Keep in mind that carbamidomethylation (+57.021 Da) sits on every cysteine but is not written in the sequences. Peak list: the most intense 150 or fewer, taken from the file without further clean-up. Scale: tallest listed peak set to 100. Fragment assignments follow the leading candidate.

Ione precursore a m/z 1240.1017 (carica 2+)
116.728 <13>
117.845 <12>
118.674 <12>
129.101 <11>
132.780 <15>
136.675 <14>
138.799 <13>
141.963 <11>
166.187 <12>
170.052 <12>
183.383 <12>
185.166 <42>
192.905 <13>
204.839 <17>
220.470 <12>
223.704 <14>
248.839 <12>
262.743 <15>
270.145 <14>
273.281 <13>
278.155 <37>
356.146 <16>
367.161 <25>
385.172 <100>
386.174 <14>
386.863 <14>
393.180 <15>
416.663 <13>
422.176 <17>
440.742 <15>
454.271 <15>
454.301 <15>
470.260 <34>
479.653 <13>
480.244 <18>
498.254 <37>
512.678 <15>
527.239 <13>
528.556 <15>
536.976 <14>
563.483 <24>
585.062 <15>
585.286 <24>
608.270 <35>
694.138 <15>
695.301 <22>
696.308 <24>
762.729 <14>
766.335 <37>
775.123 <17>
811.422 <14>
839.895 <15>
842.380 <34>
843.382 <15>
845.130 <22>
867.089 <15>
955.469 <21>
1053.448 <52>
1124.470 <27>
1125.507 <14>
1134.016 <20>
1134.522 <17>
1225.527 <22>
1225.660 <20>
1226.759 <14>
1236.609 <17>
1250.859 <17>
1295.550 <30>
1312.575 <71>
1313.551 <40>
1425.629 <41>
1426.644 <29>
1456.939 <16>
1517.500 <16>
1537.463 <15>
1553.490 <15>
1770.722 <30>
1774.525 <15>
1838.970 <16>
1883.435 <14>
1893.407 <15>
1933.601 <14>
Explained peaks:
278.155 → y2 +MK
393.180 → y3 +N[Deamidated]
608.270 → y6 +GTG
695.301 → y7 +S
766.335 → y8 +A
1053.448 → y11 +GTE
1124.470 → y12 +A
1225.527 → y13 +T
1312.575 → y14 +S
1425.629 → y15 +I
1134.016 → y23++
129.101 → y1-H2O
1295.550 → y14-NH3
1125.507 → y23-NH3++
185.166 → a2
270.145 → internal PAT
385.172 → internal PATD
498.254 → internal PATDL
585.286 → internal PATDLS
386.174 → internal PATD iso1
1134.522 → y23++ iso1
1426.644 → y15 iso1
Match: VIPATDLSEQISTAGTEASGTGN[Deamidated]MK
Probability: 0.90
PTMs: deamidation on N23 | Theoretical neutral mass: 2478.1796 Da | Intensity explained: 42% | Bonds covered: 11 of 24 | Observed mass: 2478.189 Da | Order not fixed by the main ion series: V1-I2, P3-Q10, G15-E17, G20-G22, M24-K25

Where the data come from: Species: Homo sapiens. Sample details: clinical group: histologically normal; time: adult; material: retina; extract: basic reversed-phase peptide fractionation; method: basic reversed-phase fractionation, LTQ Orbitrap Elite; fraction: 09. Cleaved with trypsin. Fragmentation by HCD.